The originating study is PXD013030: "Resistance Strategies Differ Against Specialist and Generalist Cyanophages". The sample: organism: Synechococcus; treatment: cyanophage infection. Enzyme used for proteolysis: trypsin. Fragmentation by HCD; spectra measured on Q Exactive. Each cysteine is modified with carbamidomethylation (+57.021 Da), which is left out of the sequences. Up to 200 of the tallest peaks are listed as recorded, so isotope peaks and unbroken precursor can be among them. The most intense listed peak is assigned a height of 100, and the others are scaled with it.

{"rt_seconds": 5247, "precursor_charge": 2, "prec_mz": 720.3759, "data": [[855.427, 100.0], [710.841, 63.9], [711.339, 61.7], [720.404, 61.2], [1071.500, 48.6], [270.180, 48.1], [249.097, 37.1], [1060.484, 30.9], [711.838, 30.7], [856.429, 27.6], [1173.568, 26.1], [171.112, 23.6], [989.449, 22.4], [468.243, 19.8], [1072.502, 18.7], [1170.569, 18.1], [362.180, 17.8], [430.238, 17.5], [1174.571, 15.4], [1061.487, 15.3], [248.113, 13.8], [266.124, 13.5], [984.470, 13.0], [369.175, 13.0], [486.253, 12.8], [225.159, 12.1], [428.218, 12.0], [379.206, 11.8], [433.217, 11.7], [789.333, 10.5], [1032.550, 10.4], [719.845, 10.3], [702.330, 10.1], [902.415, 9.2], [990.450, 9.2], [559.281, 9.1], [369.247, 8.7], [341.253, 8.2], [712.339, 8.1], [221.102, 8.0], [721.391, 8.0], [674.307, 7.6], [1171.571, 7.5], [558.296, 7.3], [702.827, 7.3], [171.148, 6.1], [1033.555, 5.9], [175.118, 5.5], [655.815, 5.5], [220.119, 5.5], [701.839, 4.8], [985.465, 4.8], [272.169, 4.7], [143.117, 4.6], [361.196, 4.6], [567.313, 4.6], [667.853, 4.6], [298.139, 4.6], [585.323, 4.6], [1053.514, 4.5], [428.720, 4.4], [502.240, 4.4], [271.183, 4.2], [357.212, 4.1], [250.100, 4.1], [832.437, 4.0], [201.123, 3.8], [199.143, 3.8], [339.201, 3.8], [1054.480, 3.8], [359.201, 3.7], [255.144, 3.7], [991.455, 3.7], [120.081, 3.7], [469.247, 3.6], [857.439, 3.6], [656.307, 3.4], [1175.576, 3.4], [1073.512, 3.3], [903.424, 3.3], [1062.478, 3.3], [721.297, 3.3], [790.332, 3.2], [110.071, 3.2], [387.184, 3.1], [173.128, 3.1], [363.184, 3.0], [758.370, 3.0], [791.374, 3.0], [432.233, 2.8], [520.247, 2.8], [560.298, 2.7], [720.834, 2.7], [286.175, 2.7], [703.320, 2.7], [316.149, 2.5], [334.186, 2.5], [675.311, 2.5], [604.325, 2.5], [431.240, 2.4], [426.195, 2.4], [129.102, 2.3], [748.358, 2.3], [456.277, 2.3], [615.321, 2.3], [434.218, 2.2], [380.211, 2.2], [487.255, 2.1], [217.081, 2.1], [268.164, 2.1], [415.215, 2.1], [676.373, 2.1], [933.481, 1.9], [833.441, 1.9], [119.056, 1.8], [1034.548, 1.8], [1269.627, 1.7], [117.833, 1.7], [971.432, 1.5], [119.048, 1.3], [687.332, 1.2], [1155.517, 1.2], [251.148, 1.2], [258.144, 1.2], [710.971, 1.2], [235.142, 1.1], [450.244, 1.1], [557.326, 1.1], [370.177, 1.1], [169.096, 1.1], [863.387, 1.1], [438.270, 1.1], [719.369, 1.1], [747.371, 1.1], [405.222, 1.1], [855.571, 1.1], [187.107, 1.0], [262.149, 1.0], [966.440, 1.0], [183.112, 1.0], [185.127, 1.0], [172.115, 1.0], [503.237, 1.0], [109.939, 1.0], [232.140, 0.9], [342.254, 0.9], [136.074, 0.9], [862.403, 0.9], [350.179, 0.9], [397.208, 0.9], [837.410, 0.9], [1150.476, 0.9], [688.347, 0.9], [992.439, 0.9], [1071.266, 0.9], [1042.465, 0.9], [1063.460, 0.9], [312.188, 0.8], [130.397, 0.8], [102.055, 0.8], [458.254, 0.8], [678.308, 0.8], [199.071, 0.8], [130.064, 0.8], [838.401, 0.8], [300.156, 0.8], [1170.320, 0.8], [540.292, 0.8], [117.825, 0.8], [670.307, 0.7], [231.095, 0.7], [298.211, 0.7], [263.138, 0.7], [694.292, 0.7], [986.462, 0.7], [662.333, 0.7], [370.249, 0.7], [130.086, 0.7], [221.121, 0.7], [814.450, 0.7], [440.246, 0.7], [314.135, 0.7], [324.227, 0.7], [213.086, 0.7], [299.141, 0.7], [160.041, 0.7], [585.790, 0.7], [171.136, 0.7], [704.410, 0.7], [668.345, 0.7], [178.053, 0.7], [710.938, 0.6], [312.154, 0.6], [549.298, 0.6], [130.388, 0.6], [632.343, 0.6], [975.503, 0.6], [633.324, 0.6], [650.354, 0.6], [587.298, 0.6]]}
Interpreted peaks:
- y1 +R, 175.118
- y2 +S, 262.149
- y4 +PA, 430.238
- y5 +Q, 558.296
- y6 +E, 687.332
- y7 +A, 758.370
- y8 +P, 855.427
- y8^2+, 428.218
- y9 +E, 984.470
- y10 +S, 1071.500
- y11 +V, 1170.569
- y11^2+, 585.790
- y12 +V, 1269.627
- b2 +VA, 171.112
- b3 +V, 270.180
- b4 +V, 369.247
- b5 +S, 456.277
- b6 +E, 585.323
- y6-NH3, 670.307
- y8-H2O, 837.410
- y8-NH3, 838.401
- y10-NH3, 1054.480
- y13-NH3^2+, 662.333
- b5-H2O, 438.270
- b6-H2O, 567.313
- a2, 143.117
- a4, 341.253
- a6, 557.326
- internal VVS-H2O, 268.164
- internal VVS, 286.175
- internal EPA, 298.139
- internal SEP, 314.135
- internal VSE, 316.149
- internal AVVS, 357.212
- internal VVSE, 415.215
- internal PAEQ, 426.195
- E immonium, 102.055
- b2 isotope, 172.115
- b3 isotope, 271.183
- internal EPA isotope, 299.141
- a4 isotope, 342.254
- b4 isotope, 370.249
- y8^2+ isotope, 428.720
- y4 isotope, 431.240
- y8 isotope, 856.429
- y8 2nd isotope, 857.439
- y9 isotope, 985.465
- y9 2nd isotope, 986.462
- y10 isotope, 1072.502
- y10 2nd isotope, 1073.512
- y11 isotope, 1171.571
Peptide: VAVVSEPAEQPASR
Chance of being right: 0.99
Modified residues: none
Precursor error: -3.0 ppm
Bonds covered: 11 of 13
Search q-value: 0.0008